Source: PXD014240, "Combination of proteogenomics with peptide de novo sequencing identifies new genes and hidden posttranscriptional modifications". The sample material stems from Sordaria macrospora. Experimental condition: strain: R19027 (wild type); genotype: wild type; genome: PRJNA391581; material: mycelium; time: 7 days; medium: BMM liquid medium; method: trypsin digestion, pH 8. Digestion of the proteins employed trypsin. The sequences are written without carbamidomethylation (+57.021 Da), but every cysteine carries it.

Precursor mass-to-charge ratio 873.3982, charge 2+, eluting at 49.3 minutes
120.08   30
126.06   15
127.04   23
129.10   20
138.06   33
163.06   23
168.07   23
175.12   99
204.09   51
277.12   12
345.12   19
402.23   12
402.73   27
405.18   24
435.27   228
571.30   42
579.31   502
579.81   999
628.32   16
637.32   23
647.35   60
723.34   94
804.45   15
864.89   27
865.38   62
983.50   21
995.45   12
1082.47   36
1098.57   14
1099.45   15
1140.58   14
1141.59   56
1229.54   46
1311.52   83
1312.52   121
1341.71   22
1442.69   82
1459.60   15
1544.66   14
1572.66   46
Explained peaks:
| m/z | ion |
|---|---|
| 175.12 | y1 +R |
| 435.27 | y3 +FI |
| 647.35 | y5 +PD |
| 579.31 | y9^2 |
| 345.12 | b3 +[Acetyl]-MNG |
| 1099.45 | b9 |
| 1311.52 | b11 +PD |
| 1140.58 | y9-17 |
| 864.89 | p-17^2 |
| 723.34 | PQERPD internal |
| 120.08 | imm(F) |
| 1312.52 | b11 13C |
Proposed peptide: [Acetyl]-MNGEDPQERPDFIR
How sure: 90%
PTMs: acetylation on the N-terminus | Theoretical neutral mass: 1744.7839 Da | Mass error: -1.2 ppm | Intensity explained: 42% | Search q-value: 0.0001 | Organism: Sordaria macrospora | Neutral mass: 1744.782 Da | Order not shown by the fragments: M1-G3, E4-D5, P6-R9, P10-D11, F12-I13